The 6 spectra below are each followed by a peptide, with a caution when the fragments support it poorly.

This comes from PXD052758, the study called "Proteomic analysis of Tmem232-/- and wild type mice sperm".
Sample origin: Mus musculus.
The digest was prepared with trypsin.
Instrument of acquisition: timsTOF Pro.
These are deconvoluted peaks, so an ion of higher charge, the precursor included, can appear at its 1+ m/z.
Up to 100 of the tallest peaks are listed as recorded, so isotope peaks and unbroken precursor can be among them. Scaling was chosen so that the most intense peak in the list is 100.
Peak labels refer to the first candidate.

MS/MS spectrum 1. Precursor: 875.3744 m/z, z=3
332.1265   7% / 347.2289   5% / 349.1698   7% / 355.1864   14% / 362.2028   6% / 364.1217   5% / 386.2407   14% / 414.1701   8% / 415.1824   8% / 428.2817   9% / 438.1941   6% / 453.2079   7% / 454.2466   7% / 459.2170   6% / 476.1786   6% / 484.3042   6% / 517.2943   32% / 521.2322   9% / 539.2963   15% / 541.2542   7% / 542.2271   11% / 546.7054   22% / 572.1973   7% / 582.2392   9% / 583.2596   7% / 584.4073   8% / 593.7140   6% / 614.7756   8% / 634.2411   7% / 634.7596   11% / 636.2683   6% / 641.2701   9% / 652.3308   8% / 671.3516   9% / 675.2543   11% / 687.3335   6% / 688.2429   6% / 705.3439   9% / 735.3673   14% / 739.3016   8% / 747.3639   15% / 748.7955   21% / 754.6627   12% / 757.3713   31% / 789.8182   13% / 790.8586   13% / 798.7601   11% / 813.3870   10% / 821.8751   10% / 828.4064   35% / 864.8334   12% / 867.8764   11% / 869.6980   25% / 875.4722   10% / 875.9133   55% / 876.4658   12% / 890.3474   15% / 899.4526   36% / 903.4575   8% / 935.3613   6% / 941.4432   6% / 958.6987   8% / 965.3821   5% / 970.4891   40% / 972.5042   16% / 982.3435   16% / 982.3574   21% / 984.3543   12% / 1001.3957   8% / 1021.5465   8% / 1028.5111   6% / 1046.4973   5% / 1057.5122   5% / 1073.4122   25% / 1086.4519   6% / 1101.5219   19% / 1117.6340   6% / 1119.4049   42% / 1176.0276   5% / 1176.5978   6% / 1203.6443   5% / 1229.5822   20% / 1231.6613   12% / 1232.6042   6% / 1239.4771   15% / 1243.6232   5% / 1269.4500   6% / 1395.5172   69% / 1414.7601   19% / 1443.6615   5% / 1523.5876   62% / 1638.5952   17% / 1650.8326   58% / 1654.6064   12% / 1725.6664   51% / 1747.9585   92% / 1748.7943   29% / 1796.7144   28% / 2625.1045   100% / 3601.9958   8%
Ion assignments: 539.2963 is y4, 757.3713 is y6, 828.4064 is y7, 899.4526 is y8, 970.4891 is y9, 1101.5219 is y10, 1229.5822 is y11, 821.8751 is y14²⁺, 521.2322 is b4, 636.2683 is b5, 982.3574 is b8, 1119.4049 is b9, 1395.5172 is b11, 1523.5876 is b12, 1654.6064 is b13, 1725.6664 is b14, 1796.7144 is b15, 890.3474 is b15-NH3²⁺, 869.6980 is p-NH3³⁺
Proposed sequence: FGC(+57.02)RDC(+57.02)ADHFEQMAAASMHQVR, near certain
Calculated mass: 2623.0937 Da
Precursor mass error: +2.9 ppm
Backbone bonds with an ion: 11 of 21
Protein match: Sulfhydryl oxidase 1 (Qsox1, Q8BND5)
Location: 450-471

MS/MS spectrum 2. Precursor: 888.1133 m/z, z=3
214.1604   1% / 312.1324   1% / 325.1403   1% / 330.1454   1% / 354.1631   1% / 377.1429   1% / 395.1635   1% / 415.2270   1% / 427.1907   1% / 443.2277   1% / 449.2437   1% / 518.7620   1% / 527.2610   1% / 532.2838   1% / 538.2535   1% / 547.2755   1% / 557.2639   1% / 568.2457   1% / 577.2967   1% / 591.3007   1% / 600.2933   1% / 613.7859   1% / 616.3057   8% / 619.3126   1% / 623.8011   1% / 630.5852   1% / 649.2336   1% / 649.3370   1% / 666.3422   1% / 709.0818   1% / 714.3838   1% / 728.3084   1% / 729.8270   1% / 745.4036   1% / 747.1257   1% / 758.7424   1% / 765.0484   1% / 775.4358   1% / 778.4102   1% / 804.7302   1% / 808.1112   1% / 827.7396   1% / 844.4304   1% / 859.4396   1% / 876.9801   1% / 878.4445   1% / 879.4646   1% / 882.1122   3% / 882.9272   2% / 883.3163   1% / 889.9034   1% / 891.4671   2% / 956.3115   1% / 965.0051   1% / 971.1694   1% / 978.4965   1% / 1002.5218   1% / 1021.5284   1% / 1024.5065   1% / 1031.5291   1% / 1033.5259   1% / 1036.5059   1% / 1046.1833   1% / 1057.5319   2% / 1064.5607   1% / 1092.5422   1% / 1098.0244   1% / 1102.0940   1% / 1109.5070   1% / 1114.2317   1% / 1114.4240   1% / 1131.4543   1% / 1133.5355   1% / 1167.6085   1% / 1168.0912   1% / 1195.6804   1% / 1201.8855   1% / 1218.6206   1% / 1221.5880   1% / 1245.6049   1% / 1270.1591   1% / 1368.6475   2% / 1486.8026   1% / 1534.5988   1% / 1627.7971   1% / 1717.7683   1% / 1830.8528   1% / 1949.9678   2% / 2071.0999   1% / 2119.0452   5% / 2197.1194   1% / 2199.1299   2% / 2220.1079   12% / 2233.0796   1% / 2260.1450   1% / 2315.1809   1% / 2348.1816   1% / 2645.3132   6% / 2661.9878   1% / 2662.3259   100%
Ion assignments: 616.3057 is y6, 891.4671 is y8, 978.4965 is y9, 1092.5422 is y10, 882.9272 is y15²⁺, 1031.5291 is y18²⁺, 2119.0452 is y19, 2220.1079 is y20, 330.1454 is b4, 443.2277 is b5, 714.3838 is b8, 538.2535 is y10-NH3²⁺, 613.7859 is y11-NH3²⁺, 2315.1809 is y21-H2O, 312.1324 is b4-H2O, 415.2270 is a5, 882.1122 is p-H2O³⁺, 2662.3259 is p
Proposed sequence: GGNTLTGLALNFIFENSFKPEAGSR and a sodium ion in place of a proton (+21.982 Da), position not fixed by the fragments, toss-up

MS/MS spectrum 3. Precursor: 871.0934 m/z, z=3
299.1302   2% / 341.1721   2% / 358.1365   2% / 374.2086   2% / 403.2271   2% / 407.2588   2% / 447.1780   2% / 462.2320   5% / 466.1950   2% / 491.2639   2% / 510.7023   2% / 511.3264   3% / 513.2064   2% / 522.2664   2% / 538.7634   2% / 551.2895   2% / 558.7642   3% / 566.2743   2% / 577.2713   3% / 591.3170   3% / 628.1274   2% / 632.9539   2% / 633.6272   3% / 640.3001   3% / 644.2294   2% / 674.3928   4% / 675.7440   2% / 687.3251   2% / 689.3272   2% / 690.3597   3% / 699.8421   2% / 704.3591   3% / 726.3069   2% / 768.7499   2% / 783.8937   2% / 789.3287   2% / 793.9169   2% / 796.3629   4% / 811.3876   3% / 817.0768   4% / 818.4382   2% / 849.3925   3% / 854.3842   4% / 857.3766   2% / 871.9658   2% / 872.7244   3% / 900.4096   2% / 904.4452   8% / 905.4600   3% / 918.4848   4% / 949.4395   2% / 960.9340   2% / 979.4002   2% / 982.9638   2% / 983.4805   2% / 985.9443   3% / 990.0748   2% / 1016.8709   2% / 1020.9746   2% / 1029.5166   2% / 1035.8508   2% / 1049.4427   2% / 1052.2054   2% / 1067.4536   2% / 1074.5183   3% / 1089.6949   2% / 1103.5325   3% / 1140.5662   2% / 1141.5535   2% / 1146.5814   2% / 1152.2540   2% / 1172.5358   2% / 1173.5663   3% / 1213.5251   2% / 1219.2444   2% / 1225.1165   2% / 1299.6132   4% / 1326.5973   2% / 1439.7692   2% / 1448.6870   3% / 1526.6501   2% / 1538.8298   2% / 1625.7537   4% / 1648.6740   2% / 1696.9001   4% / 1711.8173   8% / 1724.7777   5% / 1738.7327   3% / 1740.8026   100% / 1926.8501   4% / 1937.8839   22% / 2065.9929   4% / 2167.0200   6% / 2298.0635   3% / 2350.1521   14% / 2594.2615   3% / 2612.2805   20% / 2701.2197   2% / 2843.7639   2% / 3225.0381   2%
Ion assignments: 462.2320 is y4, 704.3591 is y6, 918.4848 is y8, 1711.8173 is y14, 1937.8839 is y16, 2065.9929 is y17, 2167.0200 is y18, 1140.5662 is y19²⁺, 674.3928 is b6, 640.3001 is b11²⁺, 687.3251 is y6-NH3, 960.9340 is y16-NH3²⁺
Proposed sequence: YPALTKPENQDIDWTLLEGETR plus a sodium ion in place of a proton (+21.982 Da), site not determined, toss-up

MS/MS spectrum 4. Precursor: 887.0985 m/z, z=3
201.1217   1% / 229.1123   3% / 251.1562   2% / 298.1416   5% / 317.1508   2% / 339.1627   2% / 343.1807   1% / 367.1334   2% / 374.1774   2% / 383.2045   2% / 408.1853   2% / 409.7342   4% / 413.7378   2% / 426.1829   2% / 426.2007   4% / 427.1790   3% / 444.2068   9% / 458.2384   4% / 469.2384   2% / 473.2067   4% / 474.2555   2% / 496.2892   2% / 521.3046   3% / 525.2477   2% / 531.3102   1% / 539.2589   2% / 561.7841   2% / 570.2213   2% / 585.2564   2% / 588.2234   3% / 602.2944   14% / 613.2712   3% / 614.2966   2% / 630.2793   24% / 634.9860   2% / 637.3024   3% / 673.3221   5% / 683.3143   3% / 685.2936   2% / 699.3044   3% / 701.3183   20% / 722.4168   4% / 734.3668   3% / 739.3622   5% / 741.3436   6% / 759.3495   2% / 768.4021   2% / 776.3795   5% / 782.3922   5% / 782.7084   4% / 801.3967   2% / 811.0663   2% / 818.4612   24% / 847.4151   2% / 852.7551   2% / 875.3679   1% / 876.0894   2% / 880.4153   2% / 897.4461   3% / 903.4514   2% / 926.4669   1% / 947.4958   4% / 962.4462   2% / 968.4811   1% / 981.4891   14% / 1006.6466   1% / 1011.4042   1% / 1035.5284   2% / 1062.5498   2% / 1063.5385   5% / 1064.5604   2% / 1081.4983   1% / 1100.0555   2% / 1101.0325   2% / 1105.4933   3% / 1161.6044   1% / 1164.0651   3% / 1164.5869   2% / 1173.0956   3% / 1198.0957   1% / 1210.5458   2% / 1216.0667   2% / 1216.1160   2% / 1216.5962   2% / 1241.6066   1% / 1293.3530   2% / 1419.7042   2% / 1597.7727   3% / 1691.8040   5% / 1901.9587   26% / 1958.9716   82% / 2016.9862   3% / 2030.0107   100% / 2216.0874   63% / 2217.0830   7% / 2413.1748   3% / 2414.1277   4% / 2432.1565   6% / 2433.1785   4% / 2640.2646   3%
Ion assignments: 496.2892 is y4, 818.4612 is y7, 409.7342 is y7²⁺, 947.4958 is y8, 474.2555 is y8²⁺, 1062.5498 is y9, 1161.6044 is y10, 1691.8040 is y14, 1901.9587 is y16, 1958.9716 is y17, 2030.0107 is y18, 2216.0874 is y19, 1216.1160 is y21²⁺, 811.0663 is y21³⁺, 444.2068 is b4, 630.2793 is b5, 701.3183 is b6, 968.4811 is b9, 1241.6066 is b11, 1597.7727 is b14, 637.3024 is y11-NH3²⁺, 1100.0555 is y19-NH3²⁺, 1164.0651 is y20-NH3²⁺, 2413.1748 is y21-H2O, 2414.1277 is y21-NH3, 298.1416 is b3-H2O, 426.2007 is b4-H2O, 427.1790 is b4-NH3, 613.2712 is b5-NH3, 683.3143 is b6-H2O, 201.1217 is a2, 602.2944 is a5, 2217.0830 is y19 isotope
Proposed sequence: DISQWAGPLC(+57.02)LQEVDEPPQHALR, near certain
Calculated mass: 2658.2860 Da
Precursor mass error: -4.6 ppm
Backbone bonds with an ion: 12 of 22
Protein match: Phosphatidylethanolamine-binding protein 1 (Pebp1, P70296)
Location: 4-26

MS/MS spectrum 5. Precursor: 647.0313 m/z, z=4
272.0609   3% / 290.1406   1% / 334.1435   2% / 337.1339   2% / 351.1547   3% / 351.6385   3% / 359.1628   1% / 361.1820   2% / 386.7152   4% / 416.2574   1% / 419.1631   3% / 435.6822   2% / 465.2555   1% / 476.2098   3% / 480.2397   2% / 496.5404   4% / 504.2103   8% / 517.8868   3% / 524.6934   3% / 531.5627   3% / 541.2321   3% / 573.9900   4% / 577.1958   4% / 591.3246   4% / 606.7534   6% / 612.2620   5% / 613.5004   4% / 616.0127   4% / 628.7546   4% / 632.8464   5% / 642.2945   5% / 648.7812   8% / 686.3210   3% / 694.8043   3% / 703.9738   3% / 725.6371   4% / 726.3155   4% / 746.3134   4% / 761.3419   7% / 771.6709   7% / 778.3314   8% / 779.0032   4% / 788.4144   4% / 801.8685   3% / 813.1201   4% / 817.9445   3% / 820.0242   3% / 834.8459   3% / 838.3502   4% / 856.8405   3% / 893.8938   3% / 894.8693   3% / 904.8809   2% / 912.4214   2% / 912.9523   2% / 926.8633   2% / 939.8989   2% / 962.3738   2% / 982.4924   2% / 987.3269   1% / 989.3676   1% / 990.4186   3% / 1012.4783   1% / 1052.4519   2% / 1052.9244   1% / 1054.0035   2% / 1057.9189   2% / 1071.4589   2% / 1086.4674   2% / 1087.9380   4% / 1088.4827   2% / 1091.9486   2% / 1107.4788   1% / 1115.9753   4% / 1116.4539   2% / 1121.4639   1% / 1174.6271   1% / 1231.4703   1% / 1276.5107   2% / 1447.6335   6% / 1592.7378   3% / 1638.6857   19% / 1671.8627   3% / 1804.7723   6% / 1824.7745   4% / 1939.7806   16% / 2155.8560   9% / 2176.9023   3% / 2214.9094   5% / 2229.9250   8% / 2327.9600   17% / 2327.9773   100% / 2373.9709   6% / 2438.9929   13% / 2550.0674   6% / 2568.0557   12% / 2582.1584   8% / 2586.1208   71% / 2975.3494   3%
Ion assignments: none made
Proposed sequence: none found

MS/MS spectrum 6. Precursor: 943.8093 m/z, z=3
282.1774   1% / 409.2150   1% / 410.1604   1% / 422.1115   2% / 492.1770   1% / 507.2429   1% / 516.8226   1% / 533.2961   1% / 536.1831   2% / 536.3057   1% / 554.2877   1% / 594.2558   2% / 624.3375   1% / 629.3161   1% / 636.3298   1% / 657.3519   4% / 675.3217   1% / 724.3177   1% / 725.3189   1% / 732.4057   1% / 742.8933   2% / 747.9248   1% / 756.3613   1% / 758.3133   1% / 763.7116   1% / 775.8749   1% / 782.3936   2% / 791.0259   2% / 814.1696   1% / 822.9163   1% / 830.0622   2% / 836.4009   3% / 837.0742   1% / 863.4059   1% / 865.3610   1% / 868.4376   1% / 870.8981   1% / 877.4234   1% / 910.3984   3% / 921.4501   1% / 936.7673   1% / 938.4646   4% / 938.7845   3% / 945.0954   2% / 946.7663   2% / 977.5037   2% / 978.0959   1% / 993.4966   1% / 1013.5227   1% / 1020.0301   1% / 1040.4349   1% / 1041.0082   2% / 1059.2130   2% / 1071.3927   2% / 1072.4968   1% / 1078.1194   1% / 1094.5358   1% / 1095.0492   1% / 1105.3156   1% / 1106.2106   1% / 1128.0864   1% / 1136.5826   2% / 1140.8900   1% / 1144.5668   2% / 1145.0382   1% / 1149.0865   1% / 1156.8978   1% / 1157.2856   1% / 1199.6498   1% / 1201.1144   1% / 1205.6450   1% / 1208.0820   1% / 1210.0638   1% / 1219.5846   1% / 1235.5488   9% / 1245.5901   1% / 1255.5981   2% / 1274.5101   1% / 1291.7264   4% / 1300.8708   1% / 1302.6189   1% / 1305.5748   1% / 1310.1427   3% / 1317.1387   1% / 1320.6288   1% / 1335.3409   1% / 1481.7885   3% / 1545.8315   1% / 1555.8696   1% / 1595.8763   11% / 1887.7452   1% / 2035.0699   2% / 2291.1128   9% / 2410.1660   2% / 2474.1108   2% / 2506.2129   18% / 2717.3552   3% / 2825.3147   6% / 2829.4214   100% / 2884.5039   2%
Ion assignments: 409.2150 is y3, 724.3177 is y6, 910.3984 is y8, 1235.5488 is y11, 1136.5826 is y21²⁺, 2506.2129 is y23, 1310.1427 is y24²⁺, 1199.6498 is b11, 1481.7885 is b14, 2035.0699 is b19, 1020.0301 is y19-H2O²⁺, 756.3613 is b7-NH3, 2829.4214 is p
Proposed sequence: LPIPDSQVLTINPALPVEDAAEDYAR, carrying a sodium ion in place of a proton (+21.982 Da) at an undetermined site, long shot / AGATLDILVENM(+15.99)GRVNYGRFINDFK, long shot